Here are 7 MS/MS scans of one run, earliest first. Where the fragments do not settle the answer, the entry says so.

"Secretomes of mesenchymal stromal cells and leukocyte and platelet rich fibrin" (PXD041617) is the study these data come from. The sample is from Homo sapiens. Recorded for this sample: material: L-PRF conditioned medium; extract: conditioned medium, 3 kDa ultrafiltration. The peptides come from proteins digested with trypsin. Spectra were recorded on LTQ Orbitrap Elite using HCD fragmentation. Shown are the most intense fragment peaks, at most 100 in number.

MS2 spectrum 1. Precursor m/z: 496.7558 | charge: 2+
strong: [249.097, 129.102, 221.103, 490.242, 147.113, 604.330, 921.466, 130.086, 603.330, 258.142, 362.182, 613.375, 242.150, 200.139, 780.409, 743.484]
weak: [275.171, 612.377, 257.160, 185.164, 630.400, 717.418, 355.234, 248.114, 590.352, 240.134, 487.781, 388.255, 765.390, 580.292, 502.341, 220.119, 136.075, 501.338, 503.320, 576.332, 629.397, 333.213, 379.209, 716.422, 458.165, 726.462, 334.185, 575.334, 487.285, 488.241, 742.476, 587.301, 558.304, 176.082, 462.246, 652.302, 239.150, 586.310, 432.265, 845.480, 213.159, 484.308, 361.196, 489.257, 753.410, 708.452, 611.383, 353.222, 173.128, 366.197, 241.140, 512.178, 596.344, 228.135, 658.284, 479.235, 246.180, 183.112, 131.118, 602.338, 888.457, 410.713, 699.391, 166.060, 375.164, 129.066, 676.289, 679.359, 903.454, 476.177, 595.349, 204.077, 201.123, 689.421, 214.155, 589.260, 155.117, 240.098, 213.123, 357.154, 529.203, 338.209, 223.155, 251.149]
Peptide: AQ[-17.0265]GYSGLSVK
Confidence: 70%
Measured neutral mass: 991.497 Da
Ion assignments:
129.102 → y1-H2O
147.113 → y1
921.466 → y9
130.086 → y1-NH3
590.352 → y6
136.075 → imm Y
503.320 → y5
333.213 → y3
488.241 → prec-NH3++
753.410 → y7
246.180 → y2
903.454 → y9-H2O
240.098 → b3
529.203 → b6-H2O

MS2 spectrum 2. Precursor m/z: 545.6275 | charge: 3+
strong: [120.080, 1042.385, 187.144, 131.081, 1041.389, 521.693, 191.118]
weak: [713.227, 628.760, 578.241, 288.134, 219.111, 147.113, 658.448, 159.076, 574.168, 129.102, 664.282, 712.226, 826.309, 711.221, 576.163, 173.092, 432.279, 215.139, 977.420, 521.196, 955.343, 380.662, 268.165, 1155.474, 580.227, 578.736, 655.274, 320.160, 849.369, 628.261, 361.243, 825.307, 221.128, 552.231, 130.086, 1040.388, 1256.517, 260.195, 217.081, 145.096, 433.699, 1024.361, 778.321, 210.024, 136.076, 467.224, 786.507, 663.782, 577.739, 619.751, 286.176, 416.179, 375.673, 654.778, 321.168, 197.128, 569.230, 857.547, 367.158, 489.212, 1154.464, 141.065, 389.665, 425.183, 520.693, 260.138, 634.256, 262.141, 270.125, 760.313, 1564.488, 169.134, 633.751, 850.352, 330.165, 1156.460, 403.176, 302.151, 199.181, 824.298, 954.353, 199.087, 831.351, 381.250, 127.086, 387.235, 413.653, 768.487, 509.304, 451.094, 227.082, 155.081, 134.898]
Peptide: [+57.0215]-AGPHC[+57.0215]PTAQLIATLK
Confidence: 20%
Competing matches: AGPH[+57.0215]C[+57.0215]PTAQLIATLK, probability 20%
Measured neutral mass: 1633.861 Da
Ion assignments, taking the likeliest candidate:
147.113 → y1
658.448 → y6
129.102 → y1-H2O
432.279 → y4
977.420 → b9
380.662 → b7-H2O++
580.227 → b5
849.369 → b8
361.243 → y3
552.231 → a5
130.086 → y1-NH3
260.195 → y2
778.321 → b7
786.507 → y7
416.179 → b8-H2O++
857.547 → y8
489.212 → b9++
389.665 → b7++
425.183 → b8++
760.313 → b7-H2O
831.351 → b8-H2O
768.487 → y7-H2O

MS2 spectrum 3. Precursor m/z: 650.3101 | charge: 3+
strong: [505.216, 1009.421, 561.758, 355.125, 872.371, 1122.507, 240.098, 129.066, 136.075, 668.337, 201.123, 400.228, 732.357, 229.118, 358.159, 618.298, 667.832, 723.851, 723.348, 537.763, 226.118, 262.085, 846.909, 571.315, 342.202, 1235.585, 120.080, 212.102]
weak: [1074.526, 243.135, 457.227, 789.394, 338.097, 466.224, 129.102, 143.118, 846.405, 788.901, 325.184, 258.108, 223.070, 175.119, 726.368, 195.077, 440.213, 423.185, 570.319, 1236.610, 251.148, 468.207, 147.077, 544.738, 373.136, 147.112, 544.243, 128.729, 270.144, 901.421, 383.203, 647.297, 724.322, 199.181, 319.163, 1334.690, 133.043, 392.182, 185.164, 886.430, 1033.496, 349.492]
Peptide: EQDLEVILHN[-17.0265]GAC[+57.0215]SPGAR
Confidence: 70%
Measured neutral mass: 1947.908 Da
Ion assignments:
505.216 → y10++
1009.421 → y10
561.758 → y11++
355.125 → b3-H2O
872.371 → y9
1122.507 → y11
240.098 → b2-H2O
129.066 → int(GA)
668.337 → y13++ isotope
201.123 → int(DL-CO)
400.228 → y4
732.357 → y14++
229.118 → int(DL)
358.159 → int(DLE)
618.298 → y12++
667.832 → y13++
723.851 → y14-NH3++
723.348 → y14-H2O++
226.118 → int(PGA)
846.909 → y16++ isotope
342.202 → int(LEV)
1235.585 → y12
243.135 → int(LE)
457.227 → int(DLEV)
846.405 → y16++
788.901 → y15++
258.108 → b2
175.119 → y1
251.148 → int(LH)
468.207 → b4-H2O
373.136 → b3
901.421 → y17-H2O++
383.203 → y4-NH3
647.297 → y6
133.043 → imm C(cam)

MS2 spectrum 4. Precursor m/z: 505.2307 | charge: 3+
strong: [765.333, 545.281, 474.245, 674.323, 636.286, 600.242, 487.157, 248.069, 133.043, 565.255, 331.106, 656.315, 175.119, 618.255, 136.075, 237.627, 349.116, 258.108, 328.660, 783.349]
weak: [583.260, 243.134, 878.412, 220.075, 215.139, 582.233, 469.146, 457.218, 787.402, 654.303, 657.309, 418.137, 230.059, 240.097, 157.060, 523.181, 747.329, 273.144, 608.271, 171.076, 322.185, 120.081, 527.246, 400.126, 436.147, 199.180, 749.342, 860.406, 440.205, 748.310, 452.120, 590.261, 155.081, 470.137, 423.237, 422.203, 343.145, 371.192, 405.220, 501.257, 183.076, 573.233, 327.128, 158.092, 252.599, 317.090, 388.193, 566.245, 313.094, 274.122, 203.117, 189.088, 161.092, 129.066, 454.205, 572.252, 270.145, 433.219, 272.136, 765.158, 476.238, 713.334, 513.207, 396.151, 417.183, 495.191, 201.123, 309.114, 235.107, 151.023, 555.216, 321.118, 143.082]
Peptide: no peptide assigned
Measured neutral mass: 1512.670 Da

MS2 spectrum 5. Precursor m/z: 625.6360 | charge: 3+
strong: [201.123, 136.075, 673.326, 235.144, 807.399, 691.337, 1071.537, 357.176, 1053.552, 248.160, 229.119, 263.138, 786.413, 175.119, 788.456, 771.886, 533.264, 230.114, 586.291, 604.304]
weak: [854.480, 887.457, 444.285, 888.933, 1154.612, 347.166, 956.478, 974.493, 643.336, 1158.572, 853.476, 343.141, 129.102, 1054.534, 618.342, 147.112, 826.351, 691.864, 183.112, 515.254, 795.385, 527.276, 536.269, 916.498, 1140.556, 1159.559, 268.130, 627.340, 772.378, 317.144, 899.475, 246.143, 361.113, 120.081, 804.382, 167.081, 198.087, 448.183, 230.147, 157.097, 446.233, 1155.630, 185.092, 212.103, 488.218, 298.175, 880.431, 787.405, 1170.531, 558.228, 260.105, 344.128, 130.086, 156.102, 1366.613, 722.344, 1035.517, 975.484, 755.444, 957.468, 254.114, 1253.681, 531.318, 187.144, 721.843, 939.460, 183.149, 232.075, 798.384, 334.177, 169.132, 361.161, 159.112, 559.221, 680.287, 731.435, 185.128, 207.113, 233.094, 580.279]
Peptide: DIQMTQSPSTLS[-18.0106]ASVGDR
Confidence: 80%
Measured neutral mass: 1873.886 Da
Ion assignments:
201.123 → a2
673.326 → y7
1071.537 → y11
357.176 → b3
229.119 → b2
786.413 → y8
175.119 → y1
533.264 → y5
586.291 → y6-H2O
604.304 → y6
887.457 → y9
347.166 → y3
956.478 → y10-H2O
974.493 → y10
1158.572 → y12
515.254 → y5-H2O
527.276 → y11-H2O++
536.269 → y11++
1140.556 → y12-H2O
317.144 → int(TQS)
448.183 → int(MTQS)
446.233 → y4
488.218 → b4
880.431 → y17++
957.468 → y10-NH3

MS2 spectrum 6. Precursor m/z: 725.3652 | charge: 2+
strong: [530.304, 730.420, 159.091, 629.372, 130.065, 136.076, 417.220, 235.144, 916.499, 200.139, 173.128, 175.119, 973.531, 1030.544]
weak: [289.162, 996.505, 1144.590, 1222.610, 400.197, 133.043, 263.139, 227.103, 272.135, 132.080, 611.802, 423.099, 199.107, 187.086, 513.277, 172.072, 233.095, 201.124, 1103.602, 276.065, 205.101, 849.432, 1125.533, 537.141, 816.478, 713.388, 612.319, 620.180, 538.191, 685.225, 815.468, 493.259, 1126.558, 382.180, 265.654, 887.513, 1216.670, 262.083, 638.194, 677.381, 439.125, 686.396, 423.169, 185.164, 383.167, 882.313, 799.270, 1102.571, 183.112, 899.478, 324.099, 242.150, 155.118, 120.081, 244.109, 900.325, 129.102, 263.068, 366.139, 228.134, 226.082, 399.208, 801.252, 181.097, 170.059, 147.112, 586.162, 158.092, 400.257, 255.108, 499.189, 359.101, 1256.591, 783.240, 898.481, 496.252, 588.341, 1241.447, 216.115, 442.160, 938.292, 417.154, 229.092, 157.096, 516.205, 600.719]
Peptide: NLPEFGDAISTASK
Confidence: 65%
Measured neutral mass: 1448.716 Da
Ion assignments:
200.139 → a2
996.505 → y10
1222.610 → y12
611.802 → y12++
849.432 → y9
1125.533 → y11
493.259 → y5
677.381 → y7
120.081 → imm F
129.102 → y1-H2O
228.134 → b2
147.112 → y1
588.341 → y6-H2O

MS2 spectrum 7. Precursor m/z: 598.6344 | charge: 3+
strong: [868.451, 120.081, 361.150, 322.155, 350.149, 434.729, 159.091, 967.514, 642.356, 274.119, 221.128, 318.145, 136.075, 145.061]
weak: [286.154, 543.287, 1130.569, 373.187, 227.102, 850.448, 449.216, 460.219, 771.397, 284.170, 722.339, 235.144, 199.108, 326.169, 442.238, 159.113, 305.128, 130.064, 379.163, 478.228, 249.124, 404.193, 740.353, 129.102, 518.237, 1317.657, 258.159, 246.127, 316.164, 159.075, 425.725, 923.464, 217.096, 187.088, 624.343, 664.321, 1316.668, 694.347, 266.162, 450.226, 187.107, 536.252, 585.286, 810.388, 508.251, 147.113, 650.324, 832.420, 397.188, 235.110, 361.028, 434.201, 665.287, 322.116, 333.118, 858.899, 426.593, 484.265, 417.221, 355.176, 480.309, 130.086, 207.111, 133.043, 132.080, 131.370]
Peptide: [+43.0058]-TFSVWYVPEVTGTHK
Confidence: 90%
Chemical formula: C84H120N20O24
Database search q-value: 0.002
Source protein: Filamin-A (FLNA, P21333)
Protein's organism: Homo sapiens
Measured neutral mass: 1792.881 Da
Ion assignments:
868.451 → y8
120.081 → imm F
361.150 → b3-H2O
322.155 → int(WY-CO)
350.149 → int(WY)
434.729 → y8++
159.091 → imm W
967.514 → y9
642.356 → y6
274.119 → b2-H2O
136.075 → imm Y
145.061 → b1
286.154 → int(VW)
543.287 → y5
1130.569 → y10
373.187 → int(SVW)
227.102 → int(PE)
850.448 → y8-H2O
449.216 → int(VWY)
460.219 → b4-H2O
771.397 → y7
284.170 → y2
199.108 → int(PE-CO)
326.169 → int(VPE)
442.238 → y4
159.113 → int(SV-CO)
379.163 → b3
478.228 → b4
129.102 → y1-H2O
258.159 → int(VW-CO)
159.075 → int(TG)
425.725 → y8-H2O++
624.343 → y6-H2O
1316.668 → y11
266.162 → y2-H2O
187.107 → int(SV)
536.252 → int(SVWY)
585.286 → int(PEVTGT)
147.113 → y1
650.324 → y11-NH3++
484.265 → y9++
355.176 → int(SVW-H2O)
130.086 → y1-NH3